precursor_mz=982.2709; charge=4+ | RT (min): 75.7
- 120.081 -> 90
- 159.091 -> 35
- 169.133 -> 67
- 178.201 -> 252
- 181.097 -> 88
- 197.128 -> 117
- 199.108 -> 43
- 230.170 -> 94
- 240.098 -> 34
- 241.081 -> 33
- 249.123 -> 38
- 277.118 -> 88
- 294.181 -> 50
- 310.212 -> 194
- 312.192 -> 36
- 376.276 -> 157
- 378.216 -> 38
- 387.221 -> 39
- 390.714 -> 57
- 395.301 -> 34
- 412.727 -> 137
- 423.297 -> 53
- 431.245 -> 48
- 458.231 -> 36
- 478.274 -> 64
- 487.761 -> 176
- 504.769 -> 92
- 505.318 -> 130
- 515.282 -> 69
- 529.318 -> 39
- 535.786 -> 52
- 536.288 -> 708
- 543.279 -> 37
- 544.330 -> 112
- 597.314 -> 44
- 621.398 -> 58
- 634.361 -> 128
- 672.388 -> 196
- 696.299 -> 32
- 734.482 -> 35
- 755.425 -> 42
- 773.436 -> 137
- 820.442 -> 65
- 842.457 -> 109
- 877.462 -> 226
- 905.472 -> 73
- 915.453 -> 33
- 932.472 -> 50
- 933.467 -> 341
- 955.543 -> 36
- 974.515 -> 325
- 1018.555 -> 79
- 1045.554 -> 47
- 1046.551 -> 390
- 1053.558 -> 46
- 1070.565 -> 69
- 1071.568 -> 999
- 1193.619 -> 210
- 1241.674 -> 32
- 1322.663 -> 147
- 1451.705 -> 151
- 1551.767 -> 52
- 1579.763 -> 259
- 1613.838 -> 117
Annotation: immonium F = 120.081, immonium W = 159.091, internal PV-CO = 169.133, internal PT-H2O = 181.097, internal PV = 197.128, internal PT = 199.108, whole tag = 230.170, internal FE-CO = 249.123, internal FE = 277.118, internal PTL-H2O = 294.181, internal LPV = 310.212, internal PTL = 312.192, y1 = 376.276, internal LPVL = 423.297, b3 = 431.245, y6(2+) = 487.761, y2 = 505.318, y7(2+) = 536.288, internal PTSSGL = 543.279, b4 = 544.330, internal PTLPVL = 621.398, y3 = 634.361, b5 = 672.388, internal PPGWEE = 696.299, b6-H2O = 755.425, b6 = 773.436, y4 = 820.442, y5 = 877.462, a7 = 905.472, b7-H2O = 915.453, b7 = 933.467, y6 = 974.515, a8 = 1018.555, b8 = 1046.551, y7-H2O = 1053.558, y7 = 1071.568, b9 = 1193.619, y9 = 1241.674, b10 = 1322.663, b11 = 1451.705, a12 = 1551.767, b12 = 1579.763, y13 = 1613.838
Top hit: [TMT6plex]-GGSLQTC[Carbamidomethyl]IFEEQPTLPVLLPTSSGLPPGWEEK[TMT6plex] - 99%
Formula: C172[13C]8H283N39[15N]2O54S; Calculated monoisotopic mass: 3925.0589 Da; Intensity explained: 83%; Cleavages seen: 19 of 31; Protein: E3 ubiquitin-protein ligase NEDD4 (Nedd4, P46935); Taxon: Mus musculus; Order taken from the database: G1-S3, P13-L19, P20-S23, G24-L25

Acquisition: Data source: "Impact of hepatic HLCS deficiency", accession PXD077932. Organism(s): Mus musculus. Experimental condition: run type: fraction series; material: liver; genotype: Hlcs floxed; time: 24 h fasted; tmt mix: eGFP-injected control and iCre-injected Hlcs liver knockout; fraction: 8. Protease: trypsin. How were the spectra acquired? On Orbitrap Fusion Lumos, using HCD.